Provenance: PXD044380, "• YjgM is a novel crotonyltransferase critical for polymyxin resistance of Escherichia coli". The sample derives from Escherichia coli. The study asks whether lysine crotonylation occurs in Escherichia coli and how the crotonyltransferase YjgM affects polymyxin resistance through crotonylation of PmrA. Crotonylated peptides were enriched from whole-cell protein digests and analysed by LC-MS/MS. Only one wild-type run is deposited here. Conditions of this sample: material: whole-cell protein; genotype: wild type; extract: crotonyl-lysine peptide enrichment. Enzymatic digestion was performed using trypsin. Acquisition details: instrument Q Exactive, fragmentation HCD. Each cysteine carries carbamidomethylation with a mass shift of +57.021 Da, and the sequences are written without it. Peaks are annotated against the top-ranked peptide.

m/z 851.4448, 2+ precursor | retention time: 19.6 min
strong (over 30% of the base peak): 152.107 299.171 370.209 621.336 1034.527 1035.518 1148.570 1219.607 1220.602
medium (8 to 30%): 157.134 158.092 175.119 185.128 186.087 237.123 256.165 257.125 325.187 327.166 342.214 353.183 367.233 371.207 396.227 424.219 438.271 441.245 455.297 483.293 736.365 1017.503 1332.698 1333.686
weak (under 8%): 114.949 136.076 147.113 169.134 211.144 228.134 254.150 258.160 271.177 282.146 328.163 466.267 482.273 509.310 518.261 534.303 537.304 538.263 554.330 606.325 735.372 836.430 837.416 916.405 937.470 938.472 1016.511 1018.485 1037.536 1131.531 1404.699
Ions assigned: 175.119 -> y1, 534.303 -> y3, 621.336 -> y4, 735.372 -> y5, 836.430 -> y6, 937.470 -> y7, 1034.527 -> y8, 1148.570 -> y9, 1219.607 -> y10, 1332.698 -> y11, 185.128 -> b2, 299.171 -> b3, 370.209 -> b4, 483.293 -> b5, 554.330 -> b6, 158.092 -> y1-NH3, 1016.511 -> y8-H2O, 1017.503 -> y8-NH3, 282.146 -> b3-NH3, 353.183 -> b4-NH3, 466.267 -> b5-NH3, 537.304 -> b6-NH3, 157.134 -> a2, 271.177 -> a3, 342.214 -> a4, 455.297 -> a5, 186.087 -> internal NA, 228.134 -> internal IN, 256.165 -> internal ALA, 396.227 -> internal LANP, 136.076 -> imm. Y, 1220.602 -> y10 isotope
Best match: AINALANPTTNSYK[Crotonyl]R 90%
Elemental formula: C74H120N22O24
Precursor mass error: -5.6 ppm
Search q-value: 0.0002
Taxon: Escherichia coli
Measured neutral mass: 1700.875 Da
Order taken from the database: A1-I2, Y13-K14